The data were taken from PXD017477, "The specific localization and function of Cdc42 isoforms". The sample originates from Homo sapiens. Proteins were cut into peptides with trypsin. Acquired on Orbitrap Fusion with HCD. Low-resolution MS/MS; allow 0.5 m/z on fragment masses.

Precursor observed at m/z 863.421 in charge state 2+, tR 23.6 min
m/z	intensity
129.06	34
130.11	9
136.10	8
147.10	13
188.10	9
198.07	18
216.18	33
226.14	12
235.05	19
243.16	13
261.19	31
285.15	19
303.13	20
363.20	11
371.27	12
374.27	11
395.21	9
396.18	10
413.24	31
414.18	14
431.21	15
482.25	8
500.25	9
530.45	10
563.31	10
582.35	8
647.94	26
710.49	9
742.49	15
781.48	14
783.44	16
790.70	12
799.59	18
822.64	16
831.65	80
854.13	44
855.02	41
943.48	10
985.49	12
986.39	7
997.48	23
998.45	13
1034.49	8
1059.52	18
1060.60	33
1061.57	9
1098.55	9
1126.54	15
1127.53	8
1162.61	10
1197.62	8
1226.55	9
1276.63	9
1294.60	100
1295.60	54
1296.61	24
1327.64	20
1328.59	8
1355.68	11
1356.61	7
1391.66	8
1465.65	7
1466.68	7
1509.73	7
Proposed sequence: KNKEQLSDMMM[+15.9949]INK (40%) or KNKEQLSDMM[+15.9949]MINK (30%) or KNKEQLSDM[+15.9949]MMINK (30%)
The peaks do not settle the modification site.
Protein match: Ras GTPase-activating-like protein IQGAP1 (IQGAP1, P46940)
Residues: 940-953
Neutral mass: 1724.827 Da
Explained peaks, assuming the first:
- 147.10: y1
- 261.19: y2
- 374.27: y3
- 783.44: y6
- 985.49: y8
- 1098.55: y9
- 1226.55: y10
- 1355.68: y11
- 742.49: y12^2+
- 799.59: y13^2+
- 243.16: b2
- 371.27: b3
- 500.25: b4
- 943.48: b8
- 129.06: y1-H2O
- 226.14: b2-NH3
- 482.25: b4-H2O
- 854.13: precursor-H2O^2+
- 986.39: y8 isotope
- 1356.61: y11 isotope